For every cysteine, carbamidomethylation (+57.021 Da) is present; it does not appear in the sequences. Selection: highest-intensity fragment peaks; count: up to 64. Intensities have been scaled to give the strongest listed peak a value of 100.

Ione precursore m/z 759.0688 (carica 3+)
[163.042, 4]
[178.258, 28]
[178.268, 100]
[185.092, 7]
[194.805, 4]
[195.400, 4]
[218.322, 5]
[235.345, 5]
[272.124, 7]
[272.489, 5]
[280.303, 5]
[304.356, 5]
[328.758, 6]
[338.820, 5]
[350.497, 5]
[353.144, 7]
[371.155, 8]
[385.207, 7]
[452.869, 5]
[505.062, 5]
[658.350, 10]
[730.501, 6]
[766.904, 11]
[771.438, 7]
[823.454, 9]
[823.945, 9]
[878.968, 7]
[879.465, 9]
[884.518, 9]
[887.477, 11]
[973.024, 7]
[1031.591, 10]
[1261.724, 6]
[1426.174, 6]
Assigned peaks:
y6 658.350
y7 +I 771.438
y8 +L 884.518
y9 +F 1031.591
y13++ 766.904
y14++ +I 823.454
y15++ +Q 887.477
y15-NH3++ 878.968
b4-H2O 371.155
y15-NH3++ 13C 879.465
Candidate: ETTGIQIWSEVFLINKPDGK [very likely]
Modified residues: none
Monoisotopic mass: 2274.1896 Da
Error: -2.2 ppm
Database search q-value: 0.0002
Source protein: Atlastin-1 (ATL1, A0A2I3LHZ9)
Position in protein: 119-138
Measured neutral mass: 2274.185 Da
Residues the ladder does not order: E1-I5, W8-V11, N15-K20

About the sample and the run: Experimental condition: organism: Papio (baboon). Proteolytic enzyme: trypsin. Fragmentation: HCD; instrument: Orbitrap Fusion Lumos.